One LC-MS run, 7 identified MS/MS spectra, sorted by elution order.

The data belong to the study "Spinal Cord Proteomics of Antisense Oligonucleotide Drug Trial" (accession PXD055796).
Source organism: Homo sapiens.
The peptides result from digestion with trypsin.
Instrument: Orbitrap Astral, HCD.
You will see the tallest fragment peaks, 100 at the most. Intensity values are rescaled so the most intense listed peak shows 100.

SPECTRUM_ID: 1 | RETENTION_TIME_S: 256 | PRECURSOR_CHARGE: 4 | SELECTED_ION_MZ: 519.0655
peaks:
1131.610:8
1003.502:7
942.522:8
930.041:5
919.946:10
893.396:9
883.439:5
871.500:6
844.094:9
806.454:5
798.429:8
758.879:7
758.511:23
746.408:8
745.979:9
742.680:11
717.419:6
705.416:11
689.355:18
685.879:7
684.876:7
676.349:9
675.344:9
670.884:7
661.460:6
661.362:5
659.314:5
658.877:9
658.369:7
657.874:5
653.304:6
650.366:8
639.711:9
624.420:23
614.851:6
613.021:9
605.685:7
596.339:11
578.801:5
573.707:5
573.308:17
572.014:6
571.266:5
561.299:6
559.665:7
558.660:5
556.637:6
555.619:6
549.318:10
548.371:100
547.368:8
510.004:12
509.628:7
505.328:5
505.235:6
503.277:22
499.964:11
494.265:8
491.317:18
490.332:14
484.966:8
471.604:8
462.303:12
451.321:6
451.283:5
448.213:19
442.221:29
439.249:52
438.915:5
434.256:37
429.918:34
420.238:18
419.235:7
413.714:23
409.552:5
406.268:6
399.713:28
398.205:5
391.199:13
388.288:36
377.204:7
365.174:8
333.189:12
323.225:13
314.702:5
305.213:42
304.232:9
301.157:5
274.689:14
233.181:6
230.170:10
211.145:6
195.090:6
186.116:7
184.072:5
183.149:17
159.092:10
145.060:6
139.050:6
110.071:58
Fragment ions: 451.32 (y1); 548.37 (y2); 274.69 (y2^2); 661.46 (y3); 758.51 (y4); 624.42 (y6^2); 462.30 (y7^3); 434.26 (b1); 503.28 (b2); 689.36 (b3); 413.71 (b4^2); 883.44 (b5); 442.22 (b5^2); 658.37 (b6^2); 439.25 (b6^3); 471.60 (b7^3); 406.27 (a1); 661.36 (a3); 110.07 (imm H); 159.09 (imm W); 305.21 (whole tag)
Top candidate: [TMTpro]-ES[Dehydrated]WHGK[TMTpro]PLPK[TMTpro]
Assignment confidence: 85%
Modifications: a TMTpro tag on the N-terminus, dehydration on S2, a TMTpro tag on K6 and a TMTpro tag on K10 | Calculated monoisotopic mass: 2072.2353 Da

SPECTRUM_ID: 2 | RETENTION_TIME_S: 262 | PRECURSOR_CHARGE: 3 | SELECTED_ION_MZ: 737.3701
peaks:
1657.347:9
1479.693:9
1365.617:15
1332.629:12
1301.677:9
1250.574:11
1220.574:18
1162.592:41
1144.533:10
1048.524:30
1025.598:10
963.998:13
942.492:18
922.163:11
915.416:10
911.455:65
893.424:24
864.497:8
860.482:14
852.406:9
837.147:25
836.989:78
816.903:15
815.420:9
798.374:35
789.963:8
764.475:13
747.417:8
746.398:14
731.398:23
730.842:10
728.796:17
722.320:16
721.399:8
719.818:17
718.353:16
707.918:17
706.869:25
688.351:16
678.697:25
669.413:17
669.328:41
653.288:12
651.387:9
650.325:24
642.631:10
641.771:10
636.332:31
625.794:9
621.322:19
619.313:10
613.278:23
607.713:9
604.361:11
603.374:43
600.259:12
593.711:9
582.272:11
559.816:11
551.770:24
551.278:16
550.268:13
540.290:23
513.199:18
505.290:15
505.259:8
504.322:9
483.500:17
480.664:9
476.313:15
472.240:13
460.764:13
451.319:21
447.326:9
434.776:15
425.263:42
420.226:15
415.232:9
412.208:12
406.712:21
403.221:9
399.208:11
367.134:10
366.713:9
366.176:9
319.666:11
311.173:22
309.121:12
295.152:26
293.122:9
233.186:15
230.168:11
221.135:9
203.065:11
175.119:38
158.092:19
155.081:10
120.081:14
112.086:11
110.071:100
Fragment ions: 175.12 (y1); 425.26 (y3); 540.29 (y4); 669.33 (y5); 798.37 (y6); 911.46 (y7); 1048.52 (y8); 582.27 (y9^2); 1250.57 (y10); 625.79 (y10^2); 1365.62 (y11); 505.29 (b2); 604.36 (b3); 1162.59 (b8); 650.33 (b9^2); 706.87 (b10^2); 893.42 (b13^2); 158.09 (y1-17); 295.15 (y2-17); 730.84 (y12-18^2); 366.18 (internal DHL); 110.07 (imm H); 112.09 (imm R-17)
Top candidate: [TMTpro]-AQ[Deamidated]VQLDSDHLEEDIHR
Assignment confidence: 95%
Modifications: a TMTpro tag on the N-terminus and deamidation on Q2 | Calculated monoisotopic mass: 2209.0936 Da

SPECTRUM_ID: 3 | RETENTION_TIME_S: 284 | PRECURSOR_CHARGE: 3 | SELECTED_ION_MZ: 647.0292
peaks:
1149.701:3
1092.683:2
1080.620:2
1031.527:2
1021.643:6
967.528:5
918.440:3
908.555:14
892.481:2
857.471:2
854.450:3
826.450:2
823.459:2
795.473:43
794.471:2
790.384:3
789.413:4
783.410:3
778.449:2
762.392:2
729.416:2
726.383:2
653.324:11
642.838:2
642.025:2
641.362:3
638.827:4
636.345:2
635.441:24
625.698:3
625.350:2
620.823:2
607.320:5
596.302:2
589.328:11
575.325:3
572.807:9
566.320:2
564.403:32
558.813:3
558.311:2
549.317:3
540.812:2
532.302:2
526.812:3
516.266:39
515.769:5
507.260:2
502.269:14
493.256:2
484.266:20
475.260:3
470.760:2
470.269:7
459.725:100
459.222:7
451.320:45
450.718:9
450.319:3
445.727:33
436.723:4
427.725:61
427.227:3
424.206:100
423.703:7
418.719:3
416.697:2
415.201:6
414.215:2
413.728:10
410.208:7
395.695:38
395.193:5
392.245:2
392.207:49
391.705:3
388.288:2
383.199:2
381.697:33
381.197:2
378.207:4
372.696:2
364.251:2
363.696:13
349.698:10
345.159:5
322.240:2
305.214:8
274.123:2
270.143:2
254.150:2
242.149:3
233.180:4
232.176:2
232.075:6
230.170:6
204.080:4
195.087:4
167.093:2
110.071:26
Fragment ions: 451.32 (y1); 564.40 (y2); 635.44 (y3); 795.47 (y4); 908.56 (y5); 1021.64 (y6); 1092.68 (y7); 1149.70 (y8); 392.25 (b1); 596.30 (b3); 653.32 (b4); 790.38 (b5); 395.70 (b5^2); 424.21 (b6^2); 918.44 (b7); 459.73 (b7^2); 1031.53 (b8); 516.27 (b8^2); 572.81 (b9^2); 778.45 (y4-17); 532.30 (b3-64); 589.33 (b4-64); 726.38 (b5-64); 783.41 (b6-64); 415.20 (b6-18^2); 450.72 (b7-18^2); 967.53 (b8-64); 507.26 (b8-18^2); 364.25 (a1); 762.39 (a5); 625.70 (precursor-64^3); 167.09 (internal GH-28); 195.09 (internal GH); 204.08 (internal C[Carbamidomethyl]A-28); 232.08 (internal C[Carbamidomethyl]A); 242.15 (internal GAL); 274.12 (internal IC[Carbamidomethyl]); 345.16 (internal IC[Carbamidomethyl]A); 110.07 (imm H); 305.21 (whole tag)
Top candidate: [TMTpro]-SM[Oxidation]GGHGALIC[Carbamidomethyl]ALK[TMTpro]
Assignment confidence: 99%
Modifications: a TMTpro tag on the N-terminus, oxidation on M2, carbamidomethylation on C10 and a TMTpro tag on K13 | Calculated monoisotopic mass: 1938.0676 Da | Cleavage: one end was not made by the enzyme

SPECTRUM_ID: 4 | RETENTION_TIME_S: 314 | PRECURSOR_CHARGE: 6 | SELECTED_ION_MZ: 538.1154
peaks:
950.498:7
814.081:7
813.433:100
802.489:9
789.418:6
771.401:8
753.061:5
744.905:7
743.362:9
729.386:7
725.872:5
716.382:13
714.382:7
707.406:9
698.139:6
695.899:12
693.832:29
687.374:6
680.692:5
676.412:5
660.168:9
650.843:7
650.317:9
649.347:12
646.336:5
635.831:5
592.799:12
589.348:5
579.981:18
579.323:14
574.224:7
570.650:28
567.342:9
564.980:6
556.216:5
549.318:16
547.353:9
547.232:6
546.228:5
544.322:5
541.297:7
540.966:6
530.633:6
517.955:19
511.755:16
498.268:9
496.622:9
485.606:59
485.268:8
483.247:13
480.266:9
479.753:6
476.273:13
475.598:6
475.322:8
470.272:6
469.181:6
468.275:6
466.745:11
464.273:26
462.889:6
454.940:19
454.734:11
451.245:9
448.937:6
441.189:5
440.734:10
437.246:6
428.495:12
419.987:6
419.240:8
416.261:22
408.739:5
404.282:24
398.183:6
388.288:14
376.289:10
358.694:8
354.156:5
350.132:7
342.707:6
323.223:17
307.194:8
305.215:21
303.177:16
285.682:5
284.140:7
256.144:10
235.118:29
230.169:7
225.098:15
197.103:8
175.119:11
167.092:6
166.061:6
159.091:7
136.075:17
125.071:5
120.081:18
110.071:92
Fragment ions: 175.12 (y1); 303.18 (y3); 416.26 (y4); 579.32 (y5); 716.38 (y6); 358.69 (y6^2); 813.43 (y7); 950.50 (y8); 592.80 (y10^2); 650.32 (y11^2); 693.83 (y12^2); 462.89 (y12^3); 743.36 (y13^2); 404.28 (b1); 567.34 (b2); 714.38 (b3); 771.40 (b4); 454.73 (b5^2); 483.25 (b6^2); 511.76 (b7^2); 485.61 (b8^3); 517.96 (b9^3); 579.98 (b10^3); 729.39 (b14^3); 707.41 (b4-64); 376.29 (a1); 197.10 (internal SH-28); 225.10 (internal SH); 235.12 (internal HP); 256.14 (internal PW-28); 284.14 (internal PW); 350.13 (internal SDF); 398.18 (internal PHY); 547.35 (internal GGK[TMTpro]); 110.07 (imm H); 120.08 (imm F); 136.08 (imm Y); 159.09 (imm W); 305.22 (whole tag)
Top candidate: [TMTpro]-VYM[Oxidation]GHGGK[TMTpro]PWVSDFSHPHYLAGR picked at isotope +1
Assignment confidence: 99%
Modifications: a TMTpro tag on the N-terminus, oxidation on M3 and a TMTpro tag on K8 | Calculated monoisotopic mass: 3221.6478 Da

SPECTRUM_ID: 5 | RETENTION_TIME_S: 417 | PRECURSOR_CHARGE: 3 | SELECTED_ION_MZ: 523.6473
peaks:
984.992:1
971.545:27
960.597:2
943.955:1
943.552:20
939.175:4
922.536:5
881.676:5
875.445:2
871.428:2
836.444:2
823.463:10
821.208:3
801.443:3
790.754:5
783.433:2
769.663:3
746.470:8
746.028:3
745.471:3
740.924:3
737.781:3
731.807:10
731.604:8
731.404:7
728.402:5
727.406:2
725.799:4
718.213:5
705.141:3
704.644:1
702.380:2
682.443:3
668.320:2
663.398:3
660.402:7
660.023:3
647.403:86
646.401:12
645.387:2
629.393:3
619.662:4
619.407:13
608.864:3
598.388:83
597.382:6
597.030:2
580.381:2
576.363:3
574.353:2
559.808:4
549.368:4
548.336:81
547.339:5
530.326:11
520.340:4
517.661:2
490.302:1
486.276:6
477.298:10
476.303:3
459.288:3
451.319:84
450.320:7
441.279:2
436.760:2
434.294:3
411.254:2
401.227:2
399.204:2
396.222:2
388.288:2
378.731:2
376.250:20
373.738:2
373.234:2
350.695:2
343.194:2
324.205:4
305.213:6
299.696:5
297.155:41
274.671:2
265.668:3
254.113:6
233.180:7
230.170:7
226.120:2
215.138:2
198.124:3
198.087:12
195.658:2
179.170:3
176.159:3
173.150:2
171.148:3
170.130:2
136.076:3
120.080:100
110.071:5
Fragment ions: 451.32 (y1); 598.39 (y2); 299.70 (y2^2); 823.46 (y5); 922.54 (y6); 376.25 (b1); 477.30 (b2); 548.34 (b3); 647.40 (b4); 746.47 (b5); 971.55 (b8); 434.29 (y1-17); 459.29 (b2-18); 530.33 (b3-18); 629.39 (b4-18); 520.34 (a3); 619.41 (a4); 943.55 (a8); 254.11 (internal VD[Dehydrated]G); 120.08 (imm F); 305.21 (whole tag)
Top candidate: [TMTpro]-ATAVVD[Dehydrated]GAFK[TMTpro]
Assignment confidence: 85%
Modifications: a TMTpro tag on the N-terminus, dehydration on D6 and a TMTpro tag on K10 | Calculated monoisotopic mass: 1567.9219 Da

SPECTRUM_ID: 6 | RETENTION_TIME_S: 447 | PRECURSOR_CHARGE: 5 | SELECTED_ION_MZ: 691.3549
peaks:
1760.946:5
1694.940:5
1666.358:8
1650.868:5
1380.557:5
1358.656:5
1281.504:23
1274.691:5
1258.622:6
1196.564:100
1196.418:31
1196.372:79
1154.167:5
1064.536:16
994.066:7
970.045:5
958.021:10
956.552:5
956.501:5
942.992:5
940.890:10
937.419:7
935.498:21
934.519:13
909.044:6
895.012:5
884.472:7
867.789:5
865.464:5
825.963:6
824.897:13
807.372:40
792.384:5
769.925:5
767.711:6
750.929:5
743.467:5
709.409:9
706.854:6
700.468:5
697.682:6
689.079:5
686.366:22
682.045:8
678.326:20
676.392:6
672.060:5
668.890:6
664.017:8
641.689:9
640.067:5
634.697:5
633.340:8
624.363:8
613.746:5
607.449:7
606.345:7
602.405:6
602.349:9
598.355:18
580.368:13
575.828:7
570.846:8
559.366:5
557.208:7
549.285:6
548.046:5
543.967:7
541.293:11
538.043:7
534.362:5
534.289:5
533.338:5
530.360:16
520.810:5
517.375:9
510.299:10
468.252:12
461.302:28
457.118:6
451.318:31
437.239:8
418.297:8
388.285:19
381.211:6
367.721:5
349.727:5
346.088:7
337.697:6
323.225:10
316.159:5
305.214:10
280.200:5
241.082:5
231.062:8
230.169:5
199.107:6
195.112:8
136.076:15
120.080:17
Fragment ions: 451.32 (y1); 580.37 (y2); 709.41 (y3); 935.50 (y5); 468.25 (y5^2); 1064.54 (y6); 1274.69 (y8); 686.37 (y9^2); 549.29 (b2); 678.33 (b3); 807.37 (b4); 1281.50 (b8); 1380.56 (b9); 1258.62 (b17^2); 346.09 (internal DDD); 437.24 (internal PPIE); 534.29 (internal PPIEP); 700.47 (internal VAPK[TMTpro]); 305.21 (whole tag)
Top candidate: [TMTpro]-EDEEEDDDVVAPK[TMTpro]PPIEPEEEK[TMTpro] picked at isotope +2
Assignment confidence: 99%
Modifications: a TMTpro tag on the N-terminus, a TMTpro tag on K13 and a TMTpro tag on K22 | Calculated monoisotopic mass: 3449.7395 Da

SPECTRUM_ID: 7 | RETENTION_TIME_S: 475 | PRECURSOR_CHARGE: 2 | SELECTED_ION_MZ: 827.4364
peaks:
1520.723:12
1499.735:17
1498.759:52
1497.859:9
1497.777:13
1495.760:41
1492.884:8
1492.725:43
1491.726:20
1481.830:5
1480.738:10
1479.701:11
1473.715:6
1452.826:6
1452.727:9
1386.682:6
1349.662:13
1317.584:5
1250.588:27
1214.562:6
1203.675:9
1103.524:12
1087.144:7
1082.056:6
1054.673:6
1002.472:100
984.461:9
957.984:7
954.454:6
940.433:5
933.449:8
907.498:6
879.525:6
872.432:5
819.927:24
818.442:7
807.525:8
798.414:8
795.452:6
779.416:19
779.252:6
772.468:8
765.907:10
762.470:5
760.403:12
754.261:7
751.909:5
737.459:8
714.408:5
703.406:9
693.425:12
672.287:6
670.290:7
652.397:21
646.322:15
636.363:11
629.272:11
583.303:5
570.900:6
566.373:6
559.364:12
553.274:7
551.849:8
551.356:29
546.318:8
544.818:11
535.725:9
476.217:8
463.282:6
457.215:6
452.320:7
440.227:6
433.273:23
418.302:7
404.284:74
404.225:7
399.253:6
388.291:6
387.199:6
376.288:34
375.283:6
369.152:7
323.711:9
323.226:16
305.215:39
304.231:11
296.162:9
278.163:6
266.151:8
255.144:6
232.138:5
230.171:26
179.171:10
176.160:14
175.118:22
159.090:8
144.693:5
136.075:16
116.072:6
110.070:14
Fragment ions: 175.12 (y1); 404.23 (y4); 646.32 (y8); 933.45 (y10); 1002.47 (y11); 1103.52 (y12); 1250.59 (y13); 404.28 (b1); 652.40 (b3); 907.50 (b5); 387.20 (y4-17); 984.46 (y11-18); 703.41 (b4-18); 376.29 (a1); 159.09 (imm W); 305.22 (whole tag)
Top candidate: [TMTpro]-VFTS[Dehydrated]WTGGGAAASR
Assignment confidence: 90%
Modifications: a TMTpro tag on the N-terminus and dehydration on S4 | Calculated monoisotopic mass: 1652.8595 Da